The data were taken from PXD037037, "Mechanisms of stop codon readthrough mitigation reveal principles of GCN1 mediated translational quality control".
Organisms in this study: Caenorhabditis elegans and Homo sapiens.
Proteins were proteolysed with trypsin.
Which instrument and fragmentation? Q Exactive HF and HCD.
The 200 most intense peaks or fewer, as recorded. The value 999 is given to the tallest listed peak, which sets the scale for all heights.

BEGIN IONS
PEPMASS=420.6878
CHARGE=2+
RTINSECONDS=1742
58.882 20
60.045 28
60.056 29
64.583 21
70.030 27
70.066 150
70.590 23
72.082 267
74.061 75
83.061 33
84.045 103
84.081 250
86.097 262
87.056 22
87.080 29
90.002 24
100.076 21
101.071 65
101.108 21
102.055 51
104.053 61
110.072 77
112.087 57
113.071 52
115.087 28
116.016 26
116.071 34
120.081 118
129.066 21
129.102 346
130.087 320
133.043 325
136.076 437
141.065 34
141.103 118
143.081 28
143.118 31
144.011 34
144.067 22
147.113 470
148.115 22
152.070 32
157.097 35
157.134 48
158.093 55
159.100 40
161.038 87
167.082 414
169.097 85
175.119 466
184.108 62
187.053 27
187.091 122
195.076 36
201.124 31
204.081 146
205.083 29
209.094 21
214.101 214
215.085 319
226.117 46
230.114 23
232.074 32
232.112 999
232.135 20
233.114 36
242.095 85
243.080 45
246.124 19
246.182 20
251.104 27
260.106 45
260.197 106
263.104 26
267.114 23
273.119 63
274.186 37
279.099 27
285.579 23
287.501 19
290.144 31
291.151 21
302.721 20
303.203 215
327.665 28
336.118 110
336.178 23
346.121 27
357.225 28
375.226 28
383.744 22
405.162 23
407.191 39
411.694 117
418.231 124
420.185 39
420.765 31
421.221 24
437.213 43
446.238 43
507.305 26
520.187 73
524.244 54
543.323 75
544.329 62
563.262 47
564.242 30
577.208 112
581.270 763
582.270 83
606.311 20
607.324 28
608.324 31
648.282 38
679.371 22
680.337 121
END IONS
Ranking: {"C[Carbamidomethyl]VGSFDR": "99%"}
Calculated mass: 839.3596 Da; Error: +1.7 ppm; Intensity explained: 34%; Backbone bonds with an ion: 6 of 6; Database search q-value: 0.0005; Organism: Caenorhabditis elegans; Residues whose order the peaks leave open: none
Fragment assignments:
mz,ion
175.119,y1
290.144,y2
437.213,y3
524.244,y4
581.270,y5
680.337,y6
260.106,b2
158.093,y1-NH3
273.119,y2-NH3
563.262,y5-H2O
564.242,y5-NH3
242.095,b2-H2O
133.043,a1
232.112,a2
60.045,immonium S
72.082,immonium V
112.087,immonium R-NH3
120.081,immonium F
233.114,a2 isotope
582.270,y5 isotope